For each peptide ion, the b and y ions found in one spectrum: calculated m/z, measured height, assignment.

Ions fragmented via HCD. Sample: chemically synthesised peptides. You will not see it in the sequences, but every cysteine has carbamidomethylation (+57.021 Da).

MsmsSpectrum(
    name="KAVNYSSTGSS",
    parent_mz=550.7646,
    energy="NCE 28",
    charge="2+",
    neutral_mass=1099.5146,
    peaks={106.050: (29, "y1"), 193.082: (49, "y2"), 250.103: (16, "y3"), 299.208: (16, "b3"), 351.151: (24, "y4"), 498.243: (33, "b10++"), 576.314: (25, "b5"), 663.346: (17, "b6"), 750.378: (21, "b7"), 851.426: (40, "b8"), 908.447: (100, "b9"), 995.479: (40, "b10")}
)

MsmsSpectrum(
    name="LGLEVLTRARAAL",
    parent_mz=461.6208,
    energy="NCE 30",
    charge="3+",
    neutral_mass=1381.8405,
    peaks={171.113: (3, "b2"), 485.811: (5, "y9++"), 550.333: (10, "y10++"), 606.875: (21, "y11++"), 626.380: (2, "b12++"), 635.385: (100, "y12++")}
)

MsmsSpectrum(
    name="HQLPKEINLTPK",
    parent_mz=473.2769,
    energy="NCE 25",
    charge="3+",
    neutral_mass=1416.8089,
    peaks={147.113: (18, "y1"), 244.166: (100, "y2"), 266.125: (39, "b2"), 302.682: (14, "b5++"), 343.216: (5, "y6++"), 345.213: (22, "y3"), 367.203: (44, "b6++"), 379.209: (60, "b3"), 407.737: (2, "y7++"), 423.745: (25, "b7++"), 458.297: (11, "y4"), 471.785: (6, "y8++"), 476.262: (12, "b4"), 480.767: (13, "b8++"), 520.311: (32, "y9++"), 537.309: (13, "b9++"), 572.340: (49, "y5"), 576.853: (41, "y10++"), 587.833: (31, "b10++"), 604.357: (15, "b5"), 636.359: (7, "b11++"), 640.882: (40, "y11++"), 685.424: (39, "y6"), 733.399: (5, "b6"), 814.467: (30, "y7"), 846.483: (3, "b7"), 942.562: (4, "y8"), 1039.615: (7, "y9")}
)

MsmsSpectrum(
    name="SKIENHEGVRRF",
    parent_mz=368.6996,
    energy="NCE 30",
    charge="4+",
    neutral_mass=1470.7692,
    peaks={166.086: (17, "y1"), 216.134: (7, "b2"), 300.831: (3, "y7+++"), 317.693: (9, "y5++"), 322.187: (1, "y2"), 382.214: (5, "y6++"), 419.555: (4, "y10+++"), 448.217: (6, "b8++"), 450.744: (10, "y7++"), 507.765: (30, "y8++"), 572.286: (100, "y9++"), 634.378: (3, "y5")}
)

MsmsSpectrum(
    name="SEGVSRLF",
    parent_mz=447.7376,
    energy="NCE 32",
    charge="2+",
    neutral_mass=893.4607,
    peaks={166.086: (20, "y1"), 217.082: (31, "b2"), 274.103: (11, "b3"), 279.170: (2, "y2"), 435.271: (2, "y3"), 522.303: (35, "y4"), 616.305: (3, "b6"), 621.372: (10, "y5"), 678.393: (100, "y6"), 807.436: (4, "y7")}
)

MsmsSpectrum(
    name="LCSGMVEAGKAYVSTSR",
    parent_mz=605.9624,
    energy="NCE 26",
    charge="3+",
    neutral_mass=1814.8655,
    peaks={274.122: (22, "b2"), 361.154: (2, "b3"), 450.231: (4, "y4"), 484.762: (1, "y9++"), 520.280: (4, "y10++"), 549.299: (4, "y5"), 584.801: (6, "y11++"), 634.336: (7, "y12++"), 699.856: (3, "y13++"), 712.362: (5, "y6"), 728.367: (15, "y14++"), 771.883: (100, "y15++"), 783.400: (7, "y7"), 851.898: (32, "y16++"), 911.495: (1, "y8"), 968.516: (3, "y9"), 1039.553: (3, "y10"), 1168.596: (3, "y11")}
)

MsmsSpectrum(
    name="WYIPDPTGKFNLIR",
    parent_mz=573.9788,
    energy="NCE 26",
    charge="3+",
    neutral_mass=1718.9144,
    peaks={175.119: (2, "y1"), 350.150: (35, "b2"), 424.261: (2, "y7++"), 463.234: (6, "b3"), 523.311: (63, "y9++"), 580.825: (7, "y10++"), 629.351: (100, "y11++"), 662.398: (5, "y5"), 685.893: (52, "y12++"), 767.425: (16, "y13++"), 847.515: (3, "y7"), 1045.615: (5, "y9"), 1257.695: (3, "y11")}
)

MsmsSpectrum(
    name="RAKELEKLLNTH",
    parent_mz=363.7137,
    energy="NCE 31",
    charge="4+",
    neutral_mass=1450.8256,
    peaks={129.066: (3, "y2++"), 156.077: (100, "y1"), 228.146: (34, "b2"), 242.629: (3, "y4++"), 243.145: (25, "b4++"), 257.124: (27, "y2"), 299.171: (2, "y5++"), 299.687: (6, "b5++"), 323.534: (3, "b8+++"), 356.240: (36, "b3"), 363.219: (31, "y6++"), 371.167: (34, "y3"), 427.740: (5, "y7++"), 428.256: (23, "b7++"), 484.251: (28, "y4"), 484.798: (13, "b8++"), 485.283: (17, "b4"), 548.803: (3, "y9++"), 597.336: (20, "y5"), 598.367: (8, "b5"), 725.430: (9, "y6"), 727.410: (18, "b6"), 854.473: (3, "y7"), 855.505: (2, "b7")}
)

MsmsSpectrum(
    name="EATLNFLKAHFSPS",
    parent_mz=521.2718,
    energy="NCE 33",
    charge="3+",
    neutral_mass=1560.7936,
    peaks={201.087: (5, "b2"), 203.103: (100, "y2"), 290.135: (13, "y3"), 302.135: (2, "b3"), 517.277: (5, "y9++"), 563.306: (1, "b10++"), 574.298: (15, "y10++"), 630.840: (9, "y11++"), 645.299: (3, "y6"), 681.364: (7, "y12++"), 773.394: (5, "y7"), 886.478: (5, "y8"), 1033.547: (3, "y9"), 1147.589: (2, "y10")}
)

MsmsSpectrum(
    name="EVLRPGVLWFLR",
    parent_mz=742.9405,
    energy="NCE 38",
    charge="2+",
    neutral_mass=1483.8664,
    peaks={175.119: (60, "y1"), 229.118: (30, "b2"), 288.203: (6, "y2"), 342.202: (3, "b3"), 435.271: (7, "y3"), 494.292: (10, "y8++"), 498.303: (24, "b4"), 525.808: (5, "b9++"), 572.343: (5, "y9++"), 599.343: (2, "b10++"), 621.351: (8, "y4"), 628.885: (4, "y10++"), 652.378: (1, "b6"), 678.419: (23, "y11++"), 734.435: (48, "y5"), 751.446: (10, "b7"), 833.503: (3, "y6"), 864.530: (28, "b8"), 890.525: (9, "y7"), 987.577: (100, "y8"), 1050.609: (19, "b9"), 1197.678: (12, "b10"), 1310.762: (7, "b11")}
)

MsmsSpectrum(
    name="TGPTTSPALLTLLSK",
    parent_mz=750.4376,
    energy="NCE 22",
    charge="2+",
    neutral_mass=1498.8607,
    peaks={147.113: (1, "y1"), 234.145: (7, "y2"), 256.129: (3, "b3"), 347.229: (6, "y3"), 357.177: (10, "b4"), 458.225: (14, "b5"), 460.313: (3, "y4"), 545.257: (19, "b6"), 561.361: (7, "y5"), 671.403: (100, "y13++"), 674.445: (4, "y6"), 699.914: (11, "y14++"), 713.346: (1, "b8"), 787.529: (2, "y7"), 826.430: (3, "b9"), 858.566: (2, "y8"), 939.515: (4, "b10"), 955.619: (66, "y9"), 1042.651: (51, "y10"), 1143.698: (18, "y11"), 1153.646: (2, "b12"), 1244.746: (5, "y12"), 1266.730: (2, "b13")}
)

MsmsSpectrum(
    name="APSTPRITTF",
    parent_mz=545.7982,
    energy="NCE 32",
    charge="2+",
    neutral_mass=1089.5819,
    peaks={166.086: (22, "y1"), 169.097: (20, "b2"), 256.129: (5, "b3"), 267.134: (13, "y2"), 357.177: (3, "b4"), 367.713: (3, "y6++"), 412.735: (1, "b8++"), 510.280: (47, "y9++"), 610.331: (2, "b6"), 637.367: (2, "y5"), 723.415: (2, "b7"), 734.420: (71, "y6"), 824.462: (7, "b8"), 835.467: (27, "y7"), 922.499: (100, "y8"), 925.510: (5, "b9"), 1019.552: (10, "y9")}
)

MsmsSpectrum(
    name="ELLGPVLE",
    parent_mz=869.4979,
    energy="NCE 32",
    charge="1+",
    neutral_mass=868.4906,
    peaks={243.134: (41, "b2"), 261.145: (91, "y2"), 356.218: (17, "b3"), 413.239: (19, "b4"), 457.266: (100, "y4"), 514.287: (51, "y5"), 609.361: (31, "b6"), 627.371: (24, "y6"), 722.445: (13, "b7")}
)

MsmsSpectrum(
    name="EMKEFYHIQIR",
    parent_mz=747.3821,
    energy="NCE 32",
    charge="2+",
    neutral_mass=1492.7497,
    peaks={175.119: (39, "y1"), 288.203: (13, "y2"), 389.185: (10, "b3"), 416.262: (29, "y3"), 518.228: (18, "b4"), 529.346: (44, "y4"), 553.293: (10, "y8++"), 617.341: (37, "y9++"), 666.405: (69, "y5"), 682.861: (18, "y10++"), 829.468: (60, "y6"), 976.536: (100, "y7"), 1105.579: (89, "y8"), 1233.674: (24, "y9")}
)